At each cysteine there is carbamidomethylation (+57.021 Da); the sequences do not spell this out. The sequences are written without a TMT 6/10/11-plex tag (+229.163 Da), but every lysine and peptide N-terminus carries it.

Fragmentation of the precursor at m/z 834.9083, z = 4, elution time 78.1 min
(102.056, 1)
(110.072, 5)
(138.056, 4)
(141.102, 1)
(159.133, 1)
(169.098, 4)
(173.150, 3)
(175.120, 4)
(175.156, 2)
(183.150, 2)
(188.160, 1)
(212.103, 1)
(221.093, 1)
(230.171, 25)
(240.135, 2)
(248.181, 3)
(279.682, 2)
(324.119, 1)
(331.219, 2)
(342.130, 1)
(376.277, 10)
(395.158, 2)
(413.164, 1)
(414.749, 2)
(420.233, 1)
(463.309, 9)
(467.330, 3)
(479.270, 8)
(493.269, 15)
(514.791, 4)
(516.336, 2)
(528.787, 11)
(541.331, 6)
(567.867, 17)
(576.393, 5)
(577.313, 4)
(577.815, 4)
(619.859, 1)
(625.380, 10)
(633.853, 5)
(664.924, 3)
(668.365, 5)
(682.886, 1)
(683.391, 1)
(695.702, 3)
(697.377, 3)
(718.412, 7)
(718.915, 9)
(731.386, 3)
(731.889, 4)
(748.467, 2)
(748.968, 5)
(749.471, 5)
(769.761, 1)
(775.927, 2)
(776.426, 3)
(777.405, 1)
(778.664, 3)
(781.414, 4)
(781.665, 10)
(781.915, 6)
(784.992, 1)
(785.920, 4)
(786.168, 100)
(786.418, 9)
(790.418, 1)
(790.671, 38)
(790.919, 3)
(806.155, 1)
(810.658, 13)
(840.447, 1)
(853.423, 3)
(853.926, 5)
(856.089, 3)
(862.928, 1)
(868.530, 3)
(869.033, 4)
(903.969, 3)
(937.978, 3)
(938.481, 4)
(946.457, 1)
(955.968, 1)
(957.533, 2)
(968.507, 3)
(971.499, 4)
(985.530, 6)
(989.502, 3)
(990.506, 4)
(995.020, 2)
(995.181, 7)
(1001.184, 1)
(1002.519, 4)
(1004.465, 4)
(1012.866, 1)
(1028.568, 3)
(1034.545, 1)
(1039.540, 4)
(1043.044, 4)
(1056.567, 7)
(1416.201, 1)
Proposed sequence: TARPNSEAPLS(ph)GS(ph)EDADDSNKLSK [near certain]
Modifications: phosphorylation on S11 and phosphorylation on S13
Chemical formula: C124[13C]12H227N34[15N]3O55P2
Monoisotopic mass: 3335.5892 Da
Precursor mass error: +4.5 ppm
Share of listed intensity explained: 33%
Bonds covered: 15 of 23
Species: Mus musculus
Precursor neutral mass: 3335.604 Da
Stretches of unproven order: A2-R3, P4-E7, S11-S13, A16-D17, S19-N20
Peak annotations: 102.056 -> E immonium; 230.171 -> cleaved tag; 279.682 -> b3(2+); 331.219 -> b1; 376.277 -> y1; 420.233 -> b6-NH3(2+); 463.309 -> y2; 467.330 -> y4(2+); 493.269 -> b7(2+); 528.787 -> b8(2+); 541.331 -> b3-NH3; 567.867 -> y6(2+); 576.393 -> y3; 577.313 -> b9(2+); 577.815 -> b9(2+) M+1; 625.380 -> y7(2+); 633.853 -> b10(2+); 668.365 -> b11-H3PO4(2+); 718.412 -> y9(2+); 718.915 -> y9(2+) M+1; 775.927 -> y10(2+); 840.447 -> y11(2+); 957.533 -> a7; 968.507 -> b7-NH3; 985.530 -> b7; 1028.568 -> a8; 1039.540 -> b8-NH3; 1056.567 -> b8

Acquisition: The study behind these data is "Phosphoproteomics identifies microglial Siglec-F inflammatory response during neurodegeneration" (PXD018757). The sample derives from Mus musculus. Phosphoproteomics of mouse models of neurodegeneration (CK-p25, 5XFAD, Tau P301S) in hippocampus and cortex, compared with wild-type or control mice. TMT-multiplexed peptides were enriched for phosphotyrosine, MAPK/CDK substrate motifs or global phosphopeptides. Cleaved with trypsin. Precursors were fragmented using HCD.